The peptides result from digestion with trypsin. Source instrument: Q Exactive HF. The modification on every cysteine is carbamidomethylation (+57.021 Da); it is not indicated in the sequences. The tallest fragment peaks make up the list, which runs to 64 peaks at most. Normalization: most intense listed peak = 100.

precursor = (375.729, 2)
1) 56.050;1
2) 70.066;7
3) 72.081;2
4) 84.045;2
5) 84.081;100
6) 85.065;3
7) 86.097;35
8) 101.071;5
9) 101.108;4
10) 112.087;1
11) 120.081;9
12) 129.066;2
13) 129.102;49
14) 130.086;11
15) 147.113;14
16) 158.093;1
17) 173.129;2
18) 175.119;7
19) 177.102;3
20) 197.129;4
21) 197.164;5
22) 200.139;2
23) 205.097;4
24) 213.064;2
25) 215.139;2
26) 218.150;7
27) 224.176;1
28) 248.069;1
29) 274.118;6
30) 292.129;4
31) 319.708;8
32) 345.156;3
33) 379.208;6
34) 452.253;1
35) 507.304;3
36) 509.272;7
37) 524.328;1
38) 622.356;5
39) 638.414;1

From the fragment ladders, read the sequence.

The precursor, m/z 375.729 with charge state 2+, has neutral mass 749.443 Da.

y series, read from the C-terminus, starting from water plus a proton (19.018):
y1 147.113: +128.095 = K
y2 218.150: +71.037 = A
y4 452.253: +234.103 = a gap consistent with A + Y, or F + S, or H + P
y5 509.272: +57.019 = G
y6 622.356: +113.084 = L/I
What is left from the last y ion to MH+: 128.09 = K

Partial sequence: KLG<234.103>AK. L is written for L/I.

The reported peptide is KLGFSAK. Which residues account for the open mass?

Gap 234.103 -> FS (234.100)
Peptide mass: 749.444 Da (calculated).

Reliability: 99%
Marked peaks: Imm-K-17 at 84.081 | Imm-L/I at 86.097 | a1 at 101.108 | Imm-F at 120.081 | y1-18 at 129.102 | y1-17 at 130.086 | y1 at 147.113 | y2-18 at 200.139 | y2 at 218.150 | b2-18 at 224.176 | internal GFS-18 at 274.118 | internal GFS at 292.129 | y4 at 452.253 | y5 at 509.272 | y6 at 622.356